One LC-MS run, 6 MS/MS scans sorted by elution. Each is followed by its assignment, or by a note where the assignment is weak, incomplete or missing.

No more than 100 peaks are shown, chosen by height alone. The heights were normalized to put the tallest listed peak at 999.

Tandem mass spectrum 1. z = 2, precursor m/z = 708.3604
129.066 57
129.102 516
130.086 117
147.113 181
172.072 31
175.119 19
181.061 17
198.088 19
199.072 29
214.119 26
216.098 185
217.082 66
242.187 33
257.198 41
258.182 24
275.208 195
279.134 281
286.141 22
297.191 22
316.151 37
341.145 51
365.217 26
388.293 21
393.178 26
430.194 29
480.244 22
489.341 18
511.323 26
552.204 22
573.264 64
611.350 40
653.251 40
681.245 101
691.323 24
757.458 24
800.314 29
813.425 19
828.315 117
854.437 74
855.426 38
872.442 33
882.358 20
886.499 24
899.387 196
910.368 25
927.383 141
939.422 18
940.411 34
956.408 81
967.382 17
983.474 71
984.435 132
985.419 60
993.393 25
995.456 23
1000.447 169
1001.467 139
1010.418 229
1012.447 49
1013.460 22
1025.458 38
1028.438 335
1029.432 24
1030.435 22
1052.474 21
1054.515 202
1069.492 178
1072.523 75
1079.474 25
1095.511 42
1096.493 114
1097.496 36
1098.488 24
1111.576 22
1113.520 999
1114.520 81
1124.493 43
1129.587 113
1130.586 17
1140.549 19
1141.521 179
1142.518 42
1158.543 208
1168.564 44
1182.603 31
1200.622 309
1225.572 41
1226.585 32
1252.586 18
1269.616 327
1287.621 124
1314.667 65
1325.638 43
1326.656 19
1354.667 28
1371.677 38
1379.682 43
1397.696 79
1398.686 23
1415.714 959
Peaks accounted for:
y1 +K	147.113
y2 +K	275.208
y3 +I	388.293
y4 +T	489.341
y9	1129.587
y10 +A	1200.622
y11 +N	1314.667
b2 +TN	216.098
b5 +AE(na)N	552.204
b6 +E	681.245
b7 +F	828.315
b8 +V	927.383
b9 +T	1028.438
b10 +I	1141.521
b11 +K	1269.616
y1-H2O	129.102
y1-NH3	130.086
y2-H2O	257.198
y2-NH3	258.182
y9-H2O	1111.576
b2-H2O	198.088
b2-NH3	199.072
b9-H2O	1010.418
b10-NH3	1124.493
b11-NH3	1252.586
a6	653.251
a7	800.314
a8	899.387
a10	1113.520
p	1415.714
a10 M+1	1114.520
y9 M+1	1130.586
b10 M+1	1142.518
Interpretation: TNAENEFVTIKK + a sodium ion in place of a proton (+21.982 Da) (site open) - fairly confident, 90%

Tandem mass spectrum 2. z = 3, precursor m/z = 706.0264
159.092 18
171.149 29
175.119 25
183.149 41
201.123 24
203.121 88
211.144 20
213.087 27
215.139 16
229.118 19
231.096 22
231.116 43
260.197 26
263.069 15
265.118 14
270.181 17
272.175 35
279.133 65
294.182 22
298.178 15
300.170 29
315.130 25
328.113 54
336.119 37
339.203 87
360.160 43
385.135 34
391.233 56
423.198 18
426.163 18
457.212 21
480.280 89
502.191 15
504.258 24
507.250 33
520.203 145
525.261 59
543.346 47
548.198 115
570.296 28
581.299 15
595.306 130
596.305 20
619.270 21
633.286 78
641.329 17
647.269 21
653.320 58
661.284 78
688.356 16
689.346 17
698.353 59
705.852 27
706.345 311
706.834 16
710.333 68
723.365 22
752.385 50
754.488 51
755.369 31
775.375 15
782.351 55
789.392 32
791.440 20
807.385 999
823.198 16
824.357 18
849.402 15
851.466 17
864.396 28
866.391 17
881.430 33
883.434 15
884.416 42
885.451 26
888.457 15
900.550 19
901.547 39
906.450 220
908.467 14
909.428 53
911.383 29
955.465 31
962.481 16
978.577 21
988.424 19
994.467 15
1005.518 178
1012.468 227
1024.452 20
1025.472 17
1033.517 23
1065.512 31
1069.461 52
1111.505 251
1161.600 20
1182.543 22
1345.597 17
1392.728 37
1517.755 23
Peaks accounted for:
y2 +LK	260.197
y4 +GY	480.280
y5 +D	595.306
y6 +D	710.333
y7 +P	807.385
y8 +V	906.450
y9 +V	1005.518
y11 +GV	1161.600
y11++	581.299
b2 +MV	231.116
b3 +E	360.160
b4 +P	457.212
b5 +I	570.296
b6 +Q	698.353
b7 +G	755.369
b8 +E	884.416
b9 +A	955.465
b10 +G	1012.468
y7-H2O	789.392
y8-H2O	888.457
b8-H2O	866.391
b10-H2O	994.467
a2	203.121
int. PI-CO	183.149
int. VE-CO	201.123
int. PI	211.144
int. PD	213.087
int. VE	229.118
int. QGE	315.130
int. PDD	328.113
int. DGY	336.119
int. PIQ	339.203
int. PDDG	385.135
int. PIQGE	525.261
int. PDDGY	548.198
int. PIQGEA	596.305
int. PDDGYL	661.284
Interpretation: MVEPIQGEAGVVVPDDGYLK - confident, 99%
Bond coverage: 16 of 19; Stretches of unproven order: M1-V2, G17-Y18, L19-K20

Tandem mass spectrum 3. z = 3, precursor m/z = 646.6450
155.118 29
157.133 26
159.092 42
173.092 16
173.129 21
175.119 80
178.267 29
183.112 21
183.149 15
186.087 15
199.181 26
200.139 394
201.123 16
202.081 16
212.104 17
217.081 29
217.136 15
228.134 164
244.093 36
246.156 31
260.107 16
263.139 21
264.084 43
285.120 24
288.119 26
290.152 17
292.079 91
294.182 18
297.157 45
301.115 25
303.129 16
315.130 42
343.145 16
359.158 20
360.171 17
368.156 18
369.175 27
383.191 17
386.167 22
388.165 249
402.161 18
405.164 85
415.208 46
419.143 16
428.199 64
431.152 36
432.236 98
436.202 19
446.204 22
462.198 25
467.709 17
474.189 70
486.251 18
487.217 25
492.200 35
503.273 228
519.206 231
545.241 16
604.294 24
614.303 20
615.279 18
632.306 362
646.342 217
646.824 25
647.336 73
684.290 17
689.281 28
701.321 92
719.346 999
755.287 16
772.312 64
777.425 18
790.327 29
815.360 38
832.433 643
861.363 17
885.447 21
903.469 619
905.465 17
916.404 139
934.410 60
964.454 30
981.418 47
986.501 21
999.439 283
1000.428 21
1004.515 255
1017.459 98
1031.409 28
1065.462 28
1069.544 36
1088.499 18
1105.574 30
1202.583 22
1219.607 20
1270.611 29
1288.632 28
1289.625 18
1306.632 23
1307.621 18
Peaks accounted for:
y1 +R	175.119
y2 +A	246.156
y3 +W	432.236
y4 +A	503.273
y6 +SE	719.346
y7 +I	832.433
y8 +A	903.469
y9 +T	1004.515
y10 +T	1105.574
y11 +N	1219.607
b2 +(cam)-AV	228.134
b3 +C(cam)	388.165
b4 +M	519.206
b8	934.410
y3-NH3	415.208
y4-NH3	486.251
y5-H2O	614.303
y9-H2O	986.501
y11-NH3	1202.583
y12-H2O	1288.632
b7-H2O	815.360
b8-H2O	916.404
b9-H2O	1017.459
a2	200.139
int. TA	173.092
int. LS-CO	173.129
int. LS-H2O	183.112
int. LS	201.123
int. SN	202.081
int. SE	217.081
int. VC(cam)	260.107
int. C(cam)M-CO	264.084
int. SNT-H2O	285.120
int. SEA	288.119
int. C(cam)M	292.079
int. SNT	303.129
int. C(cam)ML	405.164
int. MLSN	446.204
W immonium	159.092
y12-H2O M+1	1289.625
Interpretation: (cam)-AVC(cam)MLSNTTAISEAWAR - leaning, 70%; alternatively none of these - doubtful, 30%

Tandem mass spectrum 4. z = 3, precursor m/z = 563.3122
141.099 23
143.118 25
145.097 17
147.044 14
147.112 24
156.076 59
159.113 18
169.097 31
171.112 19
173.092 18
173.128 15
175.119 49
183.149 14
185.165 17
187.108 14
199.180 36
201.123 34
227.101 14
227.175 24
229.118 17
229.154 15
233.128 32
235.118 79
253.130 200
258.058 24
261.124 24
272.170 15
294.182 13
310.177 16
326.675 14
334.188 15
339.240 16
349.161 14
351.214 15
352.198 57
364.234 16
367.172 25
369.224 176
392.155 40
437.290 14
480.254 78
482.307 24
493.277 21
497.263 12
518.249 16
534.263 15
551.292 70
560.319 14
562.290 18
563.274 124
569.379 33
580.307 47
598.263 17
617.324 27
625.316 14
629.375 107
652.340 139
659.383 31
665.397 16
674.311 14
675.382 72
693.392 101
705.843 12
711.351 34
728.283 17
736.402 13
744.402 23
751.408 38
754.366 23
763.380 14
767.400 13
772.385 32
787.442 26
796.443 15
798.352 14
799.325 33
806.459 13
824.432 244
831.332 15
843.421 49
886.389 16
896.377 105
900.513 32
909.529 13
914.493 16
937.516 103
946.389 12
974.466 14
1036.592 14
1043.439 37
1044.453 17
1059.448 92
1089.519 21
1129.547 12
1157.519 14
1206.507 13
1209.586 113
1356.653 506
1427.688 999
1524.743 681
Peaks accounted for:
y1 +H	156.076
y2 +P	253.130
y3 +N	367.172
y4 +L	480.254
y5 +A	551.292
y6 +T	652.340
y6++	326.675
y7 +V	751.408
b2 +LL	227.175
b3 +H	364.234
b4 +E	493.277
b5 +S	580.307
b6 +L	693.392
b7 +M	824.432
b8 +L	937.516
b9 +V	1036.592
y2-H2O	235.118
y3-H2O	349.161
y5-NH3	534.263
b6-H2O	675.382
b10-H2O++	560.319
a2	199.180
a6	665.397
Interpretation: LLHESLMLVTALNPH - confident, 99%
Bond coverage: 13 of 14; Stretches of unproven order: none

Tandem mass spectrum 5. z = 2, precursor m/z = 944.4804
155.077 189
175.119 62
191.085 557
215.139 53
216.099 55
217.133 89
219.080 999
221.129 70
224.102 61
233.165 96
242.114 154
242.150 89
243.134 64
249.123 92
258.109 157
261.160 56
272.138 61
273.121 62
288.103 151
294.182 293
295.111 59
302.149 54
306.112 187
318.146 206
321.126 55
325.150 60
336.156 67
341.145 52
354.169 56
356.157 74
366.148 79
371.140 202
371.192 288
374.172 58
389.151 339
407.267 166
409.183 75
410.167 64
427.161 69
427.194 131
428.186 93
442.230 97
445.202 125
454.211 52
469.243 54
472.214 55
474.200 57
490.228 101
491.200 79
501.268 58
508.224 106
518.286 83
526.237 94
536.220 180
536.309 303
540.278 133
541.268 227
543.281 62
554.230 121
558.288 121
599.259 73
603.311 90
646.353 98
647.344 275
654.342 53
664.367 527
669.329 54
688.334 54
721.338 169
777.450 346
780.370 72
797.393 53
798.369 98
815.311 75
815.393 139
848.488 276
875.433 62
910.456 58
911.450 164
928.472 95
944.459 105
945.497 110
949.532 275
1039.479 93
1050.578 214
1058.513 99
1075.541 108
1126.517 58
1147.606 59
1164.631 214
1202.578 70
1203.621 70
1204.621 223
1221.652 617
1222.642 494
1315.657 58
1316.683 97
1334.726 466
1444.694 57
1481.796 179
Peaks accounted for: no ion series assigned
Interpretation: unassigned

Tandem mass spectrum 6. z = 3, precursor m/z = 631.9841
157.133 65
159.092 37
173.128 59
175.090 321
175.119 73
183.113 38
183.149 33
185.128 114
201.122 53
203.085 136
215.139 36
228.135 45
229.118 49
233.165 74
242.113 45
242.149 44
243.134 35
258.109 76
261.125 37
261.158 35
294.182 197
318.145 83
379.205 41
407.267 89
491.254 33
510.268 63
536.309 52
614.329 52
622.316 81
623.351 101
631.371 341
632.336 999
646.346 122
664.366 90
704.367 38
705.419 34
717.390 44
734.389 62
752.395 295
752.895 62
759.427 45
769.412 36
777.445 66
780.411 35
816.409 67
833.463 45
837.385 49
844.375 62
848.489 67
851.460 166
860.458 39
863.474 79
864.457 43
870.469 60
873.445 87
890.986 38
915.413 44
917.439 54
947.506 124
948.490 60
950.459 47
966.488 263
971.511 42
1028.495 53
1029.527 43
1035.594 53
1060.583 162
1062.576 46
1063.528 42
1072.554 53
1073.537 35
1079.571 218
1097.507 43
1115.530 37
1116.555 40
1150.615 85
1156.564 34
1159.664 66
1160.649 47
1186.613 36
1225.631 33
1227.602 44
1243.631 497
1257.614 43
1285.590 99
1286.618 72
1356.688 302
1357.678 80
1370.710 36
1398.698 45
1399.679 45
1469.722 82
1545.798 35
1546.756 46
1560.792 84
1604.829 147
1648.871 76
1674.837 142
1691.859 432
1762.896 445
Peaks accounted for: no ion series assigned
Interpretation: none found

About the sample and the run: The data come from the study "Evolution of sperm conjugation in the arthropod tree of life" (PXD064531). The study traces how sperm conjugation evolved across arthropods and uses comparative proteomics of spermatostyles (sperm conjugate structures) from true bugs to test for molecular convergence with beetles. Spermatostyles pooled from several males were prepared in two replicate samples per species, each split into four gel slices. Sample details: organism: Cuerna striata; material: spermatostyles (pooled from several males); extract: SDS-PAGE gel slice, in-gel tryptic digest; fraction: gel slice 4. The digesting enzyme was trypsin. Which instrument? Orbitrap Fusion Lumos.